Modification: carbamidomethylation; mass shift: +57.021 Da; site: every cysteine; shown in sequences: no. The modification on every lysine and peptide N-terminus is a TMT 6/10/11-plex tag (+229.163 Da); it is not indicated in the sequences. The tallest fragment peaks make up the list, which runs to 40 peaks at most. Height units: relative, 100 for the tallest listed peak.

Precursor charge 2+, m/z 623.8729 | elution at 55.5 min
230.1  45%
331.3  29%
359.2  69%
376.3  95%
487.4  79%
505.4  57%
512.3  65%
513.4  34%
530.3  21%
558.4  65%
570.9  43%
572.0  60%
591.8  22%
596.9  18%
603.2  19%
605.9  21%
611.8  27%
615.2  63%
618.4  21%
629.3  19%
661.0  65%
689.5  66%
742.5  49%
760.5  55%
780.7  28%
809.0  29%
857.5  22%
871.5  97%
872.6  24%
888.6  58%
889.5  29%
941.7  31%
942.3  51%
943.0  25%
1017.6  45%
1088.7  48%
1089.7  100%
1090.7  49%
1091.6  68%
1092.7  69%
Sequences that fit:
#1 EQAALEK (confidence 0.99)
Elemental formula: C49[13C]8H97N11[15N]2O17; Calculated monoisotopic mass: 1245.7334 Da; Precursor mass error: -1.8 ppm; Matched intensity: 48%; Taxon: Mus musculus; Precursor neutral mass: 1245.731 Da
Fragment ions: 871.5: b6, 376.3: y1, 487.4: b2, 359.2: b1, 689.5: y4, 558.4: b3, 615.2: precursor-H2O++, 888.6: y6, 505.4: y2, 760.5: y5, 742.5: b5, 331.3: a1, 889.5: y6 isotope, 872.6: b6 isotope, 618.4: y3, 530.3: a3, 629.3: b4

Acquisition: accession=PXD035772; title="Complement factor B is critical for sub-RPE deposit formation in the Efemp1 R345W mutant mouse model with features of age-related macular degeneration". Sample organism: Mus musculus. The enzyme used for digestion was trypsin. Mass spectrometer Orbitrap Fusion Lumos, fragmentation CID. Expect fragment mass errors of up to 0.5 m/z.